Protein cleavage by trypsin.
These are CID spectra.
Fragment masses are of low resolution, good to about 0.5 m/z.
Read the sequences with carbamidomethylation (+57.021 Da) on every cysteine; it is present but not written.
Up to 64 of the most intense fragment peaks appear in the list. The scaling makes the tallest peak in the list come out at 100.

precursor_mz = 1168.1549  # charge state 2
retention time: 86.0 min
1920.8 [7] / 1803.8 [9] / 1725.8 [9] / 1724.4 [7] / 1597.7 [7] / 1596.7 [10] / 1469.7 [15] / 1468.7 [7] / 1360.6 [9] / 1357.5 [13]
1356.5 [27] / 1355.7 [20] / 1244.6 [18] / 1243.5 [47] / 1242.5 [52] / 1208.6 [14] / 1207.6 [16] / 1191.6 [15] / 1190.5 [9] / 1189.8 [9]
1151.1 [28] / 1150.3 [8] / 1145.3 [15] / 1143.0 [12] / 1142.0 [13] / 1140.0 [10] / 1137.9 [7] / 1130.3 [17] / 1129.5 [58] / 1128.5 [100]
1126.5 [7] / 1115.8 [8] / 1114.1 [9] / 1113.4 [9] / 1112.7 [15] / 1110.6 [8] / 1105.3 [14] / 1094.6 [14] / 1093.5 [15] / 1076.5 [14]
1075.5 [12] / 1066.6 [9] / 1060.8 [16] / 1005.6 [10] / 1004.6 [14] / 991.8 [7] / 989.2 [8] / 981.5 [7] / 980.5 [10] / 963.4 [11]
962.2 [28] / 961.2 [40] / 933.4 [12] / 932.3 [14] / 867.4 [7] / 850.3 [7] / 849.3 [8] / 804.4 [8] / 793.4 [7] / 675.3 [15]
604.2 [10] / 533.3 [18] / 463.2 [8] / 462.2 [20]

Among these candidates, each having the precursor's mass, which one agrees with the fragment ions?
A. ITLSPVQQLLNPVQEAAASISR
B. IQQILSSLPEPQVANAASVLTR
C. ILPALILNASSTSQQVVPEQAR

A. b and y ions matched: 19 for A, 3 for B and 3 for C.

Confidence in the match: near certain
Assigned peaks: y(4) at 462.2, y(4) isotope at 463.2, y(5) at 533.3, y(6) at 604.2, y(7) at 675.3, y(8) at 804.4, b(8)-18 at 849.3, b(8) at 867.4, y(9) at 932.3, y(18)^2 at 961.2, b(9) at 980.5, b(9) isotope at 981.5, y(19)^2 at 1004.6, b(10)-18 at 1075.5, b(10)-17 at 1076.5, b(10) at 1093.5, y(11)-18 at 1110.6, y(11) at 1128.5, y(11) isotope at 1129.5, b(11)-17 at 1190.5, b(11) at 1207.6, b(11) isotope at 1208.6, y(12) at 1242.5, y(12) isotope at 1243.5, y(13) at 1355.7, y(14) at 1468.7, y(15) at 1596.7, y(15) isotope at 1597.7, y(18) at 1920.8